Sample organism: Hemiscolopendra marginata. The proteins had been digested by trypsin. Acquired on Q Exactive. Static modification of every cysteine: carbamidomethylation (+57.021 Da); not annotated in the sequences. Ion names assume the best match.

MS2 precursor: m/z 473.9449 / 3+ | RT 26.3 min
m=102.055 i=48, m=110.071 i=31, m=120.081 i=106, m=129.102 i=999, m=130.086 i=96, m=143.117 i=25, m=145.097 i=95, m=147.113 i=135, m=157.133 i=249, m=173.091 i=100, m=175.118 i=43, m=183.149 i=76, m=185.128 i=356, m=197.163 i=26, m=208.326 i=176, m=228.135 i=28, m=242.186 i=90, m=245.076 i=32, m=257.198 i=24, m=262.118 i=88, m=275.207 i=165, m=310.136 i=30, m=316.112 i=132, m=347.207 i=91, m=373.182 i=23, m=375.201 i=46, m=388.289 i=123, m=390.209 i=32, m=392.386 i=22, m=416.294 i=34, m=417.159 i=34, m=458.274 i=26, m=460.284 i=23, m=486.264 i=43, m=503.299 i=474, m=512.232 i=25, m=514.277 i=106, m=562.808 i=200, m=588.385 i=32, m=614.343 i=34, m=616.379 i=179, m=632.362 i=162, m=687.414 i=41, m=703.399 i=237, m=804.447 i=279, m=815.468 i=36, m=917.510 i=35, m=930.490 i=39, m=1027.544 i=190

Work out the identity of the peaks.
y1 at 147.113, y2 at 275.207, y3 at 388.289, y5 at 632.362, y6 at 703.399, y7 at 804.447, b4 at 390.209, b5 at 503.299, b6 at 616.379, b9 at 917.510, y1-H2O at 129.102, y1-NH3 at 130.086, y2-H2O at 257.198, a6 at 588.385, GGI internal at 228.135, FGG internal at 262.118, AED internal at 316.112, FGGI internal at 375.201, TAED internal at 417.159, immonium E at 102.055, immonium F at 120.081

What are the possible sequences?
1. KFGGILTAEDLKK: 0.99